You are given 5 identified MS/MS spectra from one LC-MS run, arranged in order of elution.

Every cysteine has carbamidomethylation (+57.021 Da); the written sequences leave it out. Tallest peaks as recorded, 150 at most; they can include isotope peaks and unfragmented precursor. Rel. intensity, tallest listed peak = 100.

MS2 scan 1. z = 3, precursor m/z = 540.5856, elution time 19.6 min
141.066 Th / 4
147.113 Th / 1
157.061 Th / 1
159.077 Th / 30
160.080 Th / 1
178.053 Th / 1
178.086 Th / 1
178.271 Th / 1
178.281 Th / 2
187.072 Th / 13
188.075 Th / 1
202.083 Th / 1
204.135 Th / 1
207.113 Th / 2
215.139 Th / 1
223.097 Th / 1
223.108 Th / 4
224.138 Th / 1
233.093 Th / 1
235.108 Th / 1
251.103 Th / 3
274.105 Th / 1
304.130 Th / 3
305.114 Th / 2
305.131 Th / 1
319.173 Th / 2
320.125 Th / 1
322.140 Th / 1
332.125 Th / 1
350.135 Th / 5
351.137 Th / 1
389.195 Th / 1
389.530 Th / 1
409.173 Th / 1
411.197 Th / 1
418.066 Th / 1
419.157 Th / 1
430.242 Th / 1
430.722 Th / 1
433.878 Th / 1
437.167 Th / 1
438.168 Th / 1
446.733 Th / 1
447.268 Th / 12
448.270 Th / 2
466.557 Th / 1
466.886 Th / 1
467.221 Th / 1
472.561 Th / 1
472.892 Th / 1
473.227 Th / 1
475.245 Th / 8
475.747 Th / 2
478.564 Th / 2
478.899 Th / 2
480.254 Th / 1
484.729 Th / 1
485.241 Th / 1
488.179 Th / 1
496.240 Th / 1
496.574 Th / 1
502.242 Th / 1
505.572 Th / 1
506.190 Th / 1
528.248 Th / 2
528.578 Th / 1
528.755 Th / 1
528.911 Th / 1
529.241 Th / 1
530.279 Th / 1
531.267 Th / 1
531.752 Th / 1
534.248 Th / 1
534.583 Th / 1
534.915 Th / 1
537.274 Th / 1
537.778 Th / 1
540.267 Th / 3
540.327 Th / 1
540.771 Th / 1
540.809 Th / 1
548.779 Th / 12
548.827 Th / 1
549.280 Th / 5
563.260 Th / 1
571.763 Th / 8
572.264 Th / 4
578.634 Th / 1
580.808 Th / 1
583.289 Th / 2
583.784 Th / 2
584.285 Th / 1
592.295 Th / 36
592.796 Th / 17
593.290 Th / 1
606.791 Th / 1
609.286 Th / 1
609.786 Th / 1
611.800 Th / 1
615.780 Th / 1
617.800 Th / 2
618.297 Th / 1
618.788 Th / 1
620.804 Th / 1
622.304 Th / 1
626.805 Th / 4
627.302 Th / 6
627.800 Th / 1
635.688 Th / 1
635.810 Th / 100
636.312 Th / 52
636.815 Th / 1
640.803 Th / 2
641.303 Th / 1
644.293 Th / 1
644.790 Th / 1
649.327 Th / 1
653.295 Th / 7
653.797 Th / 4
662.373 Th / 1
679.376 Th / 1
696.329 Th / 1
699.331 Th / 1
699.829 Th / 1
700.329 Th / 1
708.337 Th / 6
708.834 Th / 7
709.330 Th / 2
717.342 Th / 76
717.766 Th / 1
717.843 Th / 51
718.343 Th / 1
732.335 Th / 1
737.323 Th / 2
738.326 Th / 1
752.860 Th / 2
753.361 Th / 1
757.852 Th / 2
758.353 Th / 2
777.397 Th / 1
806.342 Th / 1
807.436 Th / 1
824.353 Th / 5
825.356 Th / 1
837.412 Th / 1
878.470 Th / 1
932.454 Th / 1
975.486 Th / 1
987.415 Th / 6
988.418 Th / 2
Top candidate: DAYSSFGSRSDSRGK
Match probability: 99%
Also possible: none in contention
PTMs: none; Molecular formula: C66H102N22O26; Bonds covered: 11 of 14
Peaks accounted for:
y1	147.11
a2	159.08
a2 M+1	160.08
b2	187.07
b2 M+1	188.08
y2	204.14
internal-AY-CO	207.11
internal-YS-CO	223.11
y4^2	224.14
internal-YS-H2O	233.09
internal-AY	235.11
internal-YS	251.10
a3	322.14
b3-H2O	332.13
b3	350.14
b3 M+1	351.14
a4	409.17
b4-H2O	419.16
y4-NH3	430.24
b4	437.17
b4 M+1	438.17
y8^2	446.73
y4	447.27
y4 M+1	448.27
y9^2	475.25
y9^2 M+1	475.75
y13^3	478.56
y13^3 M+1	478.90
y14^3	502.24
b5-H2O	506.19
precursor-H2O^3	534.58
precursor-H2O^3 M+1	534.92
y10^2	548.78
y10^2 M+1	549.28
y11-H2O^2	583.29
y11-NH3^2	583.78
y11-NH3^2 M+1	584.29
y11^2	592.30
y11^2 M+1	592.80
y12-H2O^2	626.81
y12-NH3^2	627.30
y12-NH3^2 M+1	627.80
y12^2	635.81
y12^2 M+1	636.31
y12^2 M+2	636.82
y6	649.33
y13-H2O^2	708.34
y13-NH3^2	708.83
y13-NH3^2 M+1	709.33
y13^2	717.34
y13^2 M+1	717.84
y13^2 M+2	718.34
b14^2	737.32
y14^2	752.86
y14^2 M+1	753.36
y9-NH3	932.45

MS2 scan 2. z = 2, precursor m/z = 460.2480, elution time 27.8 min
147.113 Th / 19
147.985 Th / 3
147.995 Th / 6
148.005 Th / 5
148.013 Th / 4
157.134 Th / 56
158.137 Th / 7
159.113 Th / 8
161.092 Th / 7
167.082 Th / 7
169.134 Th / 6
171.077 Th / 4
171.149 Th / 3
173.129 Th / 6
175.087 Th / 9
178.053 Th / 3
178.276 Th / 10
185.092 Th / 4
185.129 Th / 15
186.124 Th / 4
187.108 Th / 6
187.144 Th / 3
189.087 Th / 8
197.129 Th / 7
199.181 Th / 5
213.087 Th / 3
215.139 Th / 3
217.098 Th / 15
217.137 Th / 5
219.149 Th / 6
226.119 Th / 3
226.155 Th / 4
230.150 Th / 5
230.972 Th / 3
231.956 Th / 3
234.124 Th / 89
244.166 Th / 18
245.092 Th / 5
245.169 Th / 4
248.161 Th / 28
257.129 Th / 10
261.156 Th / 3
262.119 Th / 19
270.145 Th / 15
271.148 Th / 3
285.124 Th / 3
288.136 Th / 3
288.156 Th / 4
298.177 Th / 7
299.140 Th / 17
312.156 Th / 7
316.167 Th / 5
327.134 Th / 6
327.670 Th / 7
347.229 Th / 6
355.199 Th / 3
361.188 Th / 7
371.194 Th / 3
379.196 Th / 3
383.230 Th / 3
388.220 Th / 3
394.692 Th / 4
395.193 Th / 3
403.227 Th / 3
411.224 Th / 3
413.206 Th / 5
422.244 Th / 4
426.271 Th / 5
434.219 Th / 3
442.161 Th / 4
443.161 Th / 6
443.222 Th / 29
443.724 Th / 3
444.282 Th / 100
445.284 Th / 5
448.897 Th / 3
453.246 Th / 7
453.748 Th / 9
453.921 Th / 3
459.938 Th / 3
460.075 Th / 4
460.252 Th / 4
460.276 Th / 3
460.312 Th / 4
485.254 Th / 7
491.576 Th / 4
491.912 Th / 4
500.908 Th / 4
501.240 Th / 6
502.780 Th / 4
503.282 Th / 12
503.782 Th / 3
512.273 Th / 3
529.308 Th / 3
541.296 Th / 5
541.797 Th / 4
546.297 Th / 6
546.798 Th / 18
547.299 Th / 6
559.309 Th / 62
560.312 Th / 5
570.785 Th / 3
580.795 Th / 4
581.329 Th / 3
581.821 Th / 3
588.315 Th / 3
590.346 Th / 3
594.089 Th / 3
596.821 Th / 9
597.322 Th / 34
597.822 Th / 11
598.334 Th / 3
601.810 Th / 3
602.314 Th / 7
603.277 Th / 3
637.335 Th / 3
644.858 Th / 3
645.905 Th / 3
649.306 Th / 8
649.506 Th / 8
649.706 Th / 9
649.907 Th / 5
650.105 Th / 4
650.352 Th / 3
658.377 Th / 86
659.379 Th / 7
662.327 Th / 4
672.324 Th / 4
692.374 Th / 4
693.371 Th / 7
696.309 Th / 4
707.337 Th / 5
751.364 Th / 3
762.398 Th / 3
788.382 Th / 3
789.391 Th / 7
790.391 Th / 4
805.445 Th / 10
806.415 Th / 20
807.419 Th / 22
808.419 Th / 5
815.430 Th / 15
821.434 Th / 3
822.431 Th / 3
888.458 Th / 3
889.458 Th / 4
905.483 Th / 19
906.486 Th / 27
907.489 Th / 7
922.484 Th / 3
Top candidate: NFVDPVTK
Match probability: 99%
Also possible: none in contention
PTMs: none; Molecular formula: C42H66N10O13; Bonds covered: 7 of 7
Peaks accounted for:
y1	147.11
y2-H2O	230.15
a2	234.12
b2-NH3	245.09
y2	248.16
b2	262.12
internal-PVT	298.18
internal-VDP	312.16
y3	347.23
b3	361.19
y7^2	403.23
internal-VDPV	411.22
internal-DPVT	413.21
y4-H2O	426.27
y4	444.28
y4 M+1	445.28
y5-H2O	541.30
y5	559.31
y5 M+1	560.31
y6	658.38
y6 M+1	659.38
y7	805.45

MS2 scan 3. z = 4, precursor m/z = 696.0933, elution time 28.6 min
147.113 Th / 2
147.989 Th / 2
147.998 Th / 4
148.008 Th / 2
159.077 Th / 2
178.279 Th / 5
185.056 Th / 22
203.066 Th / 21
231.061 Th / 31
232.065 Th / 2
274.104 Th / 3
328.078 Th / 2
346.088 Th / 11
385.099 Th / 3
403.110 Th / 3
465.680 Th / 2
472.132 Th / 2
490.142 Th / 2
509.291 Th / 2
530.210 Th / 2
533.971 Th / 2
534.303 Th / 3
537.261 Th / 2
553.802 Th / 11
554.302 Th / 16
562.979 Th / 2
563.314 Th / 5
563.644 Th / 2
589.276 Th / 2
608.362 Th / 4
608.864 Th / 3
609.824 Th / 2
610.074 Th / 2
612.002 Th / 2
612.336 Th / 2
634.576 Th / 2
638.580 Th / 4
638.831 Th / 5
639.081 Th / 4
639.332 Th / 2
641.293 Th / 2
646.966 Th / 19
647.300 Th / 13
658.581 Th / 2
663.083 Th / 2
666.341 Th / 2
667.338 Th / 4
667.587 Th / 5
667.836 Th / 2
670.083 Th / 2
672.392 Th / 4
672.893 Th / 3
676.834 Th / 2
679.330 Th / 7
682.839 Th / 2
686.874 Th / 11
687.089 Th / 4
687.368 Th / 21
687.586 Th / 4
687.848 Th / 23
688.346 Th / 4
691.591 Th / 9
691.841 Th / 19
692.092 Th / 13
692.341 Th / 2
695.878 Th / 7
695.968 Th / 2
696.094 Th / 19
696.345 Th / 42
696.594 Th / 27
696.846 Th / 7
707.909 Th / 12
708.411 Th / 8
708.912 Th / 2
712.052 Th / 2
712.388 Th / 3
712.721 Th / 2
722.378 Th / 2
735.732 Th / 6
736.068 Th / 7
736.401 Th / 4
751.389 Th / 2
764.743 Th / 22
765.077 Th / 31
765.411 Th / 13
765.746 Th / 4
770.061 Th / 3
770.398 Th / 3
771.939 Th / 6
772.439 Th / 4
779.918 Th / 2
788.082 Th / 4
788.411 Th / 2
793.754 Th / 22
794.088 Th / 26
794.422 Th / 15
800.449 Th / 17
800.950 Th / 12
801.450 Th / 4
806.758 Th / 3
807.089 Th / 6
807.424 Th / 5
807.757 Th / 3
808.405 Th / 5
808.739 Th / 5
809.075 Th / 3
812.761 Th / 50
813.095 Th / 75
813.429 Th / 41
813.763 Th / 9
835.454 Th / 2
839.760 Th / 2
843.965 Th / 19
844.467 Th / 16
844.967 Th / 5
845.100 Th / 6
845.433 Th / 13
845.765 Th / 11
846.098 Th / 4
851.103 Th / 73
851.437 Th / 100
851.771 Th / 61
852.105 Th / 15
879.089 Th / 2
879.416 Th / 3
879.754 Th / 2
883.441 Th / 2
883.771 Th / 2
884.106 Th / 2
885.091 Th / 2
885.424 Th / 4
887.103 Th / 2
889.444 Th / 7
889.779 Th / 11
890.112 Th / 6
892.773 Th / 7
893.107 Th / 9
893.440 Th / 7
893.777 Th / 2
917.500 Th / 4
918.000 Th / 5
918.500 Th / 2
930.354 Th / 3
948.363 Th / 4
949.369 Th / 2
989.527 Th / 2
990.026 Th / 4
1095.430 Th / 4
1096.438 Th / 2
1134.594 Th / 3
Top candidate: DDDGSSARGSFSGQAQPLRTLRSTSGK
Match probability: 99%
Also possible: none in contention
PTMs: none; Molecular formula: C112H185N39O44; Bonds covered: 16 of 26
Peaks accounted for:
y1	147.11
internal-SA	159.08
a2	203.07
b2	231.06
b2 M+1	232.07
b3-H2O	328.08
b3	346.09
b4-H2O	385.10
b4	403.11
b10-H2O^2	465.68
b5-H2O	472.13
b5	490.14
y15^3	533.97
y15^3 M+1	534.30
y16^3	562.98
y11^2	608.36
y11^2 M+1	608.86
y24^4	609.82
y24^4 M+1	610.07
y17^3	612.00
y17^3 M+1	612.34
y25^4	638.58
y25^4 M+1	638.83
y25^4 M+2	639.08
y25^4 M+3	639.33
y26^4	667.34
y26^4 M+1	667.59
y26^4 M+2	667.84
y12^2	672.39
y12^2 M+1	672.89
precursor-H2O^4	691.59
precursor-NH3^4	691.84
precursor-NH3^4 M+1	692.09
precursor-NH3^4 M+2	692.34
precursor^4	696.09
precursor^4 M+1	696.35
precursor^4 M+2	696.59
precursor^4 M+3	696.85
y13^2	707.91
y13^2 M+1	708.41
y13^2 M+2	708.91
y20^3	712.05
y20^3 M+1	712.39
y20^3 M+2	712.72
y21^3	735.73
y21^3 M+1	736.07
y21^3 M+2	736.40
y22^3	764.74
y22^3 M+1	765.08
y22^3 M+2	765.41
y22^3 M+3	765.75
y14^2	771.94
y14^2 M+1	772.44
y23^3	793.75
y23^3 M+1	794.09
y23^3 M+2	794.42
y15^2	800.45
y15^2 M+1	800.95
y15^2 M+2	801.45
y24^3	812.76
y24^3 M+1	813.10
y24^3 M+2	813.43
y24^3 M+3	813.76
y16-NH3^2	835.45
y16^2	843.97
y16^2 M+1	844.47
y16^2 M+2	844.97
y25^3	851.10
y25^3 M+1	851.44
y25^3 M+2	851.77
y25^3 M+3	852.11
b26^3	879.09
b26^3 M+1	879.42
b26^3 M+2	879.75
y26^3	889.44
y26^3 M+1	889.78
y26^3 M+2	890.11
y17^2	917.50
y17^2 M+1	918.00
y17^2 M+2	918.50
b10-H2O	930.35
b10	948.36
b10 M+1	949.37
y19^2	989.53
y19^2 M+1	990.03
b11	1095.43
b11 M+1	1096.44

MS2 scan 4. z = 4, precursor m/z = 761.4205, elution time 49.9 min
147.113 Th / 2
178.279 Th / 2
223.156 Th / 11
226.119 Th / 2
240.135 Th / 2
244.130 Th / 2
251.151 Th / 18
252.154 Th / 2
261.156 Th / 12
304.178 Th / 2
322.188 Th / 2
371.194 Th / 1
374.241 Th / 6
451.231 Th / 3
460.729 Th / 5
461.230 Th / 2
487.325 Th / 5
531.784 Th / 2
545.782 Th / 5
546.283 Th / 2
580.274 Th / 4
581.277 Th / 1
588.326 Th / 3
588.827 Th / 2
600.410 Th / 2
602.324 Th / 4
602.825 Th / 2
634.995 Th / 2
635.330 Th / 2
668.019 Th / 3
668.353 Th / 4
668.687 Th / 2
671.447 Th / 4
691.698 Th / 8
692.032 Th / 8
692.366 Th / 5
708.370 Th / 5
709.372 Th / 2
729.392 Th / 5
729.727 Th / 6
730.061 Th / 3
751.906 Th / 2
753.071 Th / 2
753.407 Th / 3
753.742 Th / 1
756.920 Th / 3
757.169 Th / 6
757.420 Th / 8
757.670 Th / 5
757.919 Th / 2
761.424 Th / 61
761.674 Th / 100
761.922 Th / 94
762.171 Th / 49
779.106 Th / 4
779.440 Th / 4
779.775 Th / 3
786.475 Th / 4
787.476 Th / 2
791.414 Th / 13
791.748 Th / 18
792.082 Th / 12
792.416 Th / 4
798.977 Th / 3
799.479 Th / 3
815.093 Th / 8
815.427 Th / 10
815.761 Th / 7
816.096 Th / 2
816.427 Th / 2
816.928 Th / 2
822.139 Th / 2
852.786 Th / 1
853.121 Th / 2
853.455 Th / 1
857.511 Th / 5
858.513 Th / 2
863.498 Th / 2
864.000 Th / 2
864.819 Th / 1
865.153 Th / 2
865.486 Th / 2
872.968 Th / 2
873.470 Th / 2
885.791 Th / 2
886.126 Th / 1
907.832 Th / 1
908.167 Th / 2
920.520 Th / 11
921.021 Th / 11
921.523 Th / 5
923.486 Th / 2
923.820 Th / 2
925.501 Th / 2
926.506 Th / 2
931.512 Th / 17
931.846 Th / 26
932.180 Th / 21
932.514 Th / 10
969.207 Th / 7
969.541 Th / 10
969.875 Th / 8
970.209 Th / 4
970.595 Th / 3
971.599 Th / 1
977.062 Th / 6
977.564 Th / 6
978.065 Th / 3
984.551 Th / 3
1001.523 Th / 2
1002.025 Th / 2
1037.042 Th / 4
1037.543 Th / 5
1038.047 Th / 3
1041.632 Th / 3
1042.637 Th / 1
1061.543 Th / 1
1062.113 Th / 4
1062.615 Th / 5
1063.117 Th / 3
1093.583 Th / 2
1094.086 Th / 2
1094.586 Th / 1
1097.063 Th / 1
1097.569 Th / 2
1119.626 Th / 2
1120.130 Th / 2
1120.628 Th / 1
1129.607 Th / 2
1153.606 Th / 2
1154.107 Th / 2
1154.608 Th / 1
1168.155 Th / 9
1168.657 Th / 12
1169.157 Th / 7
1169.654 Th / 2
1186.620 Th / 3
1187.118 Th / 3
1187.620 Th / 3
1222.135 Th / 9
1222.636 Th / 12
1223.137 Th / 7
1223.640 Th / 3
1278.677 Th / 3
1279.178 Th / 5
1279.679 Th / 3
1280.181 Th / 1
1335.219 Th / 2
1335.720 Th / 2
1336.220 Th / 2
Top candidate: HLAEEKPDGLINEATRQVALADAILINK
Match probability: 99%
Also possible: none in contention
PTMs: none; Molecular formula: C133H224N38O43; Bonds covered: 23 of 27
Peaks accounted for:
y1	147.11
a2	223.16
b4^2	226.12
y2-NH3	244.13
b2	251.15
b2 M+1	252.15
y2	261.16
b3-H2O	304.18
b3	322.19
internal-ALAD	371.19
y3	374.24
b4	451.23
b8^2	460.73
b8^2 M+1	461.23
y4	487.33
b10^2	545.78
b10^2 M+1	546.28
b5	580.27
b5 M+1	581.28
y5	600.41
b11^2	602.32
b11^2 M+1	602.83
b17^3	635.00
b17^3 M+1	635.33
b18^3	668.02
b18^3 M+1	668.35
b18^3 M+2	668.69
y6	671.45
b19^3	691.70
b19^3 M+1	692.03
b19^3 M+2	692.37
b6	708.37
b6 M+1	709.37
b20^3	729.39
b20^3 M+1	729.73
b20^3 M+2	730.06
b21^3	753.07
b21^3 M+1	753.41
b21^3 M+2	753.74
precursor-H2O^4	756.92
precursor-NH3^4	757.17
precursor-NH3^4 M+1	757.42
precursor-NH3^4 M+2	757.67
precursor-NH3^4 M+3	757.92
precursor^4	761.42
precursor^4 M+1	761.67
precursor^4 M+2	761.92
precursor^4 M+3	762.17
y22^3	779.11
y22^3 M+1	779.44
y22^3 M+2	779.78
y7	786.48
y7 M+1	787.48
b22^3	791.41
b22^3 M+1	791.75
b22^3 M+2	792.08
b22^3 M+3	792.42
y15^2	798.98
y15^2 M+1	799.48
b23^3	815.09
b23^3 M+1	815.43
b23^3 M+2	815.76
b23^3 M+3	816.10
b24^3	852.79
b24^3 M+1	853.12
b24^3 M+2	853.46
y8	857.51
y8 M+1	858.51
y16^2	863.50
y16^2 M+1	864.00
y24^3	864.82
y24^3 M+1	865.15
y24^3 M+2	865.49
y25^3	907.83
y25^3 M+1	908.17
y17^2	920.52
y17^2 M+1	921.02
y17^2 M+2	921.52
y26^3	931.51
y26^3 M+1	931.85
y26^3 M+2	932.18
y26^3 M+3	932.51
y27^3	969.21
y27^3 M+1	969.54
y27^3 M+2	969.88
y27^3 M+3	970.21
y9	970.60
y9 M+1	971.60
y18^2	977.06
y18^2 M+1	977.56
y18^2 M+2	978.07
b18^2	1001.52
b18^2 M+1	1002.03
b19^2	1037.04
b19^2 M+1	1037.54
b19^2 M+2	1038.05
y10	1041.63
y10 M+1	1042.64
y20^2	1062.11
y20^2 M+1	1062.62
y20^2 M+2	1063.12
b20^2	1093.58
b20^2 M+1	1094.09
b20^2 M+2	1094.59
y21^2	1119.63
y21^2 M+1	1120.13
y21^2 M+2	1120.63
y22^2	1168.16
y22^2 M+1	1168.66
y22^2 M+2	1169.16
y22^2 M+3	1169.65
b22^2	1186.62
b22^2 M+1	1187.12
b22^2 M+2	1187.62
b23^2	1222.14
b23^2 M+1	1222.64
b23^2 M+2	1223.14
b23^2 M+3	1223.64
b24^2	1278.68
b24^2 M+1	1279.18
b24^2 M+2	1279.68
b24^2 M+3	1280.18
b25^2	1335.22
b25^2 M+1	1335.72
b25^2 M+2	1336.22

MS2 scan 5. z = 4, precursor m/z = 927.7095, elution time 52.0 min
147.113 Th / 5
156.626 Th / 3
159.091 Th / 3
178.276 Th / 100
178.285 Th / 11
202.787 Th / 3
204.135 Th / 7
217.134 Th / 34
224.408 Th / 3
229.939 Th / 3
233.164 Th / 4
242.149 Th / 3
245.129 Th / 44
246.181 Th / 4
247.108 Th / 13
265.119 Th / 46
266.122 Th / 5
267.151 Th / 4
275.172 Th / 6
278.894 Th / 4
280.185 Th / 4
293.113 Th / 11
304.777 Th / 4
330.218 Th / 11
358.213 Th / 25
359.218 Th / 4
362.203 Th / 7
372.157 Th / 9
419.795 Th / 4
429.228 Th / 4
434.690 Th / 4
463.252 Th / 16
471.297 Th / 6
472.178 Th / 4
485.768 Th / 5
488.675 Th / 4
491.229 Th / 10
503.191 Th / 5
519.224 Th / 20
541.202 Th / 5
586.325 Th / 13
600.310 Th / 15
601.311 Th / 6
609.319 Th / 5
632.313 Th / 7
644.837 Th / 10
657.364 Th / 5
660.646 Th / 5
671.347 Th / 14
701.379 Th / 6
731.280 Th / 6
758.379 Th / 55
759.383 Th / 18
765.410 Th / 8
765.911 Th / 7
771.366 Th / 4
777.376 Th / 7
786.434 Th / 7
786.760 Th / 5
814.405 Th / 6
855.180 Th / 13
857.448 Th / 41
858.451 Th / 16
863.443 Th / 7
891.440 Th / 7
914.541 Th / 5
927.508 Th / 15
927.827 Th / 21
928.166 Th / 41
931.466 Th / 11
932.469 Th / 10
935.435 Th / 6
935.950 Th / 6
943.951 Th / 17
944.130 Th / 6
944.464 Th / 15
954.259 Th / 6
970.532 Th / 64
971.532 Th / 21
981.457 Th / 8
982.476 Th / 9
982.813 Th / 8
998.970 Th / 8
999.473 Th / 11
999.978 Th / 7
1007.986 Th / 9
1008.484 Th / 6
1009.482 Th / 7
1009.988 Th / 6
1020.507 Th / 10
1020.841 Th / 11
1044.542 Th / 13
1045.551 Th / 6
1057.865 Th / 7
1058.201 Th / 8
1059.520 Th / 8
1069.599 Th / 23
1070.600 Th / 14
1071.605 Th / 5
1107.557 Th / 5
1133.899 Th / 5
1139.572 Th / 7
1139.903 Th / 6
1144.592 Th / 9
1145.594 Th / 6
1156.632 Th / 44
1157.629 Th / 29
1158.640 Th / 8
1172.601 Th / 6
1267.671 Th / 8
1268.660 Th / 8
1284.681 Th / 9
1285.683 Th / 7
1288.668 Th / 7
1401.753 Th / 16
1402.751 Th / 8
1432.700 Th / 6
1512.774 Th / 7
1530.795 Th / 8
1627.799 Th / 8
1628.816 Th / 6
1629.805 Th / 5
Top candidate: EYPFILDAFQREAIQCVDNNQSVLVSAHTSAGK
Match probability: 99%
Also possible: none in contention
PTMs: only the fixed ones; Molecular formula: C162H251N45O53S; Bonds covered: 21 of 32
Peaks accounted for:
y1	147.11
y2	204.14
internal-PF-CO	217.13
internal-IQ	242.15
internal-PF	245.13
a2	265.12
a2 M+1	266.12
y3	275.17
b2	293.11
internal-PFI	358.21
internal-PFI M+1	359.22
y4	362.20
b3-H2O	372.16
y9^2	429.23
y5	463.25
internal-PFIL	471.30
internal-DNNQ	472.18
y10^2	485.77
internal-QCVD	503.19
b4-H2O	519.22
internal-PFILD	586.33
y6	600.31
y6 M+1	601.31
b5-H2O	632.31
internal-PFILDA	657.36
y7	671.35
y8	758.38
y8 M+1	759.38
y16^2	814.41
y9	857.45
y9 M+1	858.45
y18-NH3^2	935.44
y18^2	943.95
y26^3	944.13
y26^3 M+1	944.46
y10	970.53
y10 M+1	971.53
y27^3	982.48
y27^3 M+1	982.81
y19-H2O^2	998.97
y19-NH3^2	999.47
y19-NH3^2 M+1	999.98
y19^2	1007.99
y19^2 M+1	1008.48
y29^3	1057.87
y29^3 M+1	1058.20
y11	1069.60
y11 M+1	1070.60
y11 M+2	1071.61
y12	1156.63
y12 M+1	1157.63
y12 M+2	1158.64
y13-NH3	1267.67
y13	1284.68
y13 M+1	1285.68
y15	1512.77
y16	1627.80
y16 M+1	1628.82

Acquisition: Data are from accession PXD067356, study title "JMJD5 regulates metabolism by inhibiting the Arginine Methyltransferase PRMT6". Organisms in this study: Homo sapiens and Mus musculus. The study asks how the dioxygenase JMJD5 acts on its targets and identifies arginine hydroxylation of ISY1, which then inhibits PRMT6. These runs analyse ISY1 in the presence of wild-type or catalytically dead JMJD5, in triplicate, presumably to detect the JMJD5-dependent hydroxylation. PAC digest on HILIC beads (KingFisher) with trypsin; nanoLC on 25 cm Aurora C18 column, 70 min gradient; Orbitrap Fusion Lumos, DIA mode (45 windows). Sample conditions: genotype: JMJD5 wild type. The digesting enzyme was trypsin. The instrument was Orbitrap Fusion Lumos, and the fragmentation method was HCD.